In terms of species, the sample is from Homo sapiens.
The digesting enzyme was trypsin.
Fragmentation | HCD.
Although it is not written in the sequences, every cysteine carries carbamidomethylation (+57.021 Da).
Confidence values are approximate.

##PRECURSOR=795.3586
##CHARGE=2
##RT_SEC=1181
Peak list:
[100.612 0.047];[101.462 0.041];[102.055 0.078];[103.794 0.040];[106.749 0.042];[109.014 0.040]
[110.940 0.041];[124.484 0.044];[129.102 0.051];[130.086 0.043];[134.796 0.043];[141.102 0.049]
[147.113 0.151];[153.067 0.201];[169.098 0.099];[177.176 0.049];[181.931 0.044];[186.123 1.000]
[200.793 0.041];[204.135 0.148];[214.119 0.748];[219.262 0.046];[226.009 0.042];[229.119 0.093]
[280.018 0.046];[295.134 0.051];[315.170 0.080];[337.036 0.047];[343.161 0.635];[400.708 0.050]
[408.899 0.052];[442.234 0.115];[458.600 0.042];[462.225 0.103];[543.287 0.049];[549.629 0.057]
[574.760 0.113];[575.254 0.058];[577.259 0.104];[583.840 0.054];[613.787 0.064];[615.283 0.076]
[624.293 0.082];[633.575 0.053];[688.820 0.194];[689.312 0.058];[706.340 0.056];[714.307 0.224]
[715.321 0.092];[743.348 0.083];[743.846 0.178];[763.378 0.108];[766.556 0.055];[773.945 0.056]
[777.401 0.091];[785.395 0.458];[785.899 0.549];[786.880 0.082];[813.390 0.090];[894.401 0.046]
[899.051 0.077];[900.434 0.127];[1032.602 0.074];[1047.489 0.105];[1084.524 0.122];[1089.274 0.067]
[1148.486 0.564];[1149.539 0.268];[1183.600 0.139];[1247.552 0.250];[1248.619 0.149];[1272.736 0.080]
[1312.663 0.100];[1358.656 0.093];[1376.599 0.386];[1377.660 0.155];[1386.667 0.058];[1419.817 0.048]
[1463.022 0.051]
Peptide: NVEVTM[+15.9949]SVHDEEGK
Certainty: 99%
PTMs: oxidation on M6
Formula: C64H104N18O27S
Theoretical neutral mass: 1588.7039 Da
Precursor mass error: -0.8 ppm
Matched intensity: 47%
Observed mass: 1588.703 Da
Ions assigned: 102.06 -> imm(E), 129.10 -> y(1)-H2O, 130.09 -> y(1)-NH3, 147.11 -> y(1), 186.12 -> a(2), 204.14 -> y(2), 214.12 -> b(2), 229.12 -> int. VE, 315.17 -> a(3), 343.16 -> b(3), 442.23 -> b(4), 462.23 -> y(4), 543.29 -> b(5), 615.28 -> y(11)-H2O(2+), 624.29 -> y(11)(2+), 714.31 -> y(6), 813.39 -> y(7), 1148.49 -> y(10), 1247.55 -> y(11), 1376.60 -> y(12)